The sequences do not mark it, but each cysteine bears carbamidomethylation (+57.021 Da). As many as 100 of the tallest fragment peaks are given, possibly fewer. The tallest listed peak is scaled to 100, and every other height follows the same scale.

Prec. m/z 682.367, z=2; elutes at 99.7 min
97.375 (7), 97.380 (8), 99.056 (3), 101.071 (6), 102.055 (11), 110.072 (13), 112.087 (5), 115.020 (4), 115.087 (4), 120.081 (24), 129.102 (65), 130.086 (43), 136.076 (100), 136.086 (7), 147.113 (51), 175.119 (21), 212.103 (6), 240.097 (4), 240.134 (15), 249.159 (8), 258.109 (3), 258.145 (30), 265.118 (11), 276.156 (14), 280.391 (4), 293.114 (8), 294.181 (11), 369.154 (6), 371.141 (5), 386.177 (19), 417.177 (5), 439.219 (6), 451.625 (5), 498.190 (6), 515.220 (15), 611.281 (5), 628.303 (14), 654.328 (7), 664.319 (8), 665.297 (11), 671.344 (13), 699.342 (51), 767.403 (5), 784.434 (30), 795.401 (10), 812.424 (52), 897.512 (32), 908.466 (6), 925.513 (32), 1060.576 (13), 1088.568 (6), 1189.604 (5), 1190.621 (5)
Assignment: RNDELALLYEK [99%]
PTMs: none | Explained intensity: 76% | Cleavages seen: 8 of 10 | Species: Chlamydomonas reinhardtii
Ions assigned:
- 102.055: imm E
- 112.087: imm R-NH3
- 129.102: y1-H2O
- 130.086: y1-NH3
- 136.076: imm Y
- 147.113: y1
- 258.145: y2-H2O
- 265.118: int YE-CO
- 276.156: y2
- 293.114: int YE
- 369.154: b3-NH3
- 386.177: b3
- 439.219: y3
- 498.190: b4-NH3
- 515.220: b4
- 611.281: b5-NH3
- 628.303: b5
- 671.344: a6
- 699.342: b6
- 784.434: a7
- 795.401: b7-NH3
- 812.424: b7
- 897.512: a8
- 925.513: b8
- 1060.576: a9
- 1088.568: b9
- 1189.604: y10-H2O

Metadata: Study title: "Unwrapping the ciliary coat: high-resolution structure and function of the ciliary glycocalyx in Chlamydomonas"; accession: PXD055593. This sample is of Chlamydomonas reinhardtii origin. The sample: strain: M32; genotype: wild type; material: isolated cilia. Digested with trypsin. Instrument = Q Exactive HF; fragmentation = HCD.